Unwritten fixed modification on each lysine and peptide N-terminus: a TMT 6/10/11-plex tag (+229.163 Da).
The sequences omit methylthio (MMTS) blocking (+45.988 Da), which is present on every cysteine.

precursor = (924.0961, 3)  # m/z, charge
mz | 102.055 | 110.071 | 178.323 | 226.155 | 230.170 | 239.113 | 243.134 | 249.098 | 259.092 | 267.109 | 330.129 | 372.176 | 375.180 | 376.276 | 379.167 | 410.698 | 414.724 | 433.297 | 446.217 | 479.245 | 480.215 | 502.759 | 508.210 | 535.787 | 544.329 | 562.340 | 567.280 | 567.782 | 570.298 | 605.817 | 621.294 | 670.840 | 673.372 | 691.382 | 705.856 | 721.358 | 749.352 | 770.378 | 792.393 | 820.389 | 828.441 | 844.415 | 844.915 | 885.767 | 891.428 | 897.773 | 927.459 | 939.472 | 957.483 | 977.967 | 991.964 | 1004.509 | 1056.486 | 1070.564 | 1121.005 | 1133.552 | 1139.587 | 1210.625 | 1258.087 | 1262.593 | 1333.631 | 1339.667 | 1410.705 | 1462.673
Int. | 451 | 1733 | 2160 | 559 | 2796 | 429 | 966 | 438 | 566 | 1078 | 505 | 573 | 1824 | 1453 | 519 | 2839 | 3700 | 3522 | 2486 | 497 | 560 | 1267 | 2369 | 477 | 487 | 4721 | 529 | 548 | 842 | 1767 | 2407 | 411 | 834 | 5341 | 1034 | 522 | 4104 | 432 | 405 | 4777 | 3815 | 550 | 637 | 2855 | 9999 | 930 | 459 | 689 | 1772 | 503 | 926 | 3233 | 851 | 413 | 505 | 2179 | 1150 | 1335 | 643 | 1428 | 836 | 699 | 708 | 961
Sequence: CELQAALEEAEAS(ph)LEHEEGK - 0.50; or CEIQAALEEAEAS(ph)LEHEEGK - 0.50
The I/L forms fit the peaks equally well.
Ion assignments (top candidate): [(376.276, "y1"), (433.297, "y2"), (562.340, "y3"), (691.382, "y4"), (828.441, "y5"), (414.724, "y5(2+)"), (957.483, "y6"), (479.245, "y6(2+)"), (1070.564, "y7"), (535.787, "y7(2+)"), (379.167, "b1"), (508.210, "b2"), (621.294, "b3"), (749.352, "b4"), (820.389, "b5"), (891.428, "b6"), (1004.509, "b7"), (1133.552, "b8"), (1262.593, "b9"), (1333.631, "b10"), (1462.673, "b11"), (544.329, "y3-18"), (673.372, "y4-18"), (939.472, "y6-18"), (1139.587, "y8-98"), (570.298, "y8-98(2+)"), (1210.625, "y9-98"), (605.817, "y9-98(2+)"), (1339.667, "y10-98"), (1410.705, "y11-98"), (705.856, "y11-98(2+)"), (770.378, "y12-98(2+)"), (480.215, "a2"), (721.358, "a4"), (792.393, "a5"), (239.113, "int EH-28"), (243.134, "int EL"), (249.098, "int EH-18"), (259.092, "int EE"), (267.109, "int EH"), (330.129, "int EEA"), (372.176, "int LEE"), (102.055, "Imm-E"), (110.071, "Imm-H"), (230.170, "intact tag")]

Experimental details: The material is from Mus musculus. Experimental condition: strain: C57BL/6J; material: quadriceps muscle; extract: TiO2 phosphopeptide enrichment (acetyl-lysine flow-through); sex: male; mixed groups: young, aged, aged + Corylin, pooled reference. Digested with trypsin. Instrument: Orbitrap Fusion Lumos.